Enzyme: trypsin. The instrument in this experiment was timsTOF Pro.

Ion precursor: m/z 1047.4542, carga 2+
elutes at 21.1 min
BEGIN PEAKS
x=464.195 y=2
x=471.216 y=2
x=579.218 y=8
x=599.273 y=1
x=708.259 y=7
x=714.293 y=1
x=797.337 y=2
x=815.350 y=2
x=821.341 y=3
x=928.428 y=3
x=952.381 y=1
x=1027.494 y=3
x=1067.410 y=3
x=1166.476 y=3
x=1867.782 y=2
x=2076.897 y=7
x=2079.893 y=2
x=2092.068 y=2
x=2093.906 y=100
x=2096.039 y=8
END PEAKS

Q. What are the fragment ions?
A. [(464.195, "y3"), (579.218, "y4"), (708.259, "y5"), (821.341, "y6"), (952.381, "y7"), (1067.410, "y8"), (1166.476, "y9"), (471.216, "b5"), (599.273, "b6"), (714.293, "b7"), (815.350, "b8"), (928.428, "b9"), (1027.494, "b10"), (797.337, "b8-H2O"), (2093.906, "precursor")]

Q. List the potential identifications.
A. {"LNGDAQDTIVDMLEN[Deamidated]C[Carbamidomethyl]ER": "very high"}

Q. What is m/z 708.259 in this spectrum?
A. The peak at m/z 708.259 comes from y5, that is, the last 5 residues (ENCER), charge 1+.

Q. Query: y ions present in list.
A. y3, y4, y5, y6, y7, y8 and y9.

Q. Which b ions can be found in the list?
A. b5, b6, b7, b8, b9 and b10.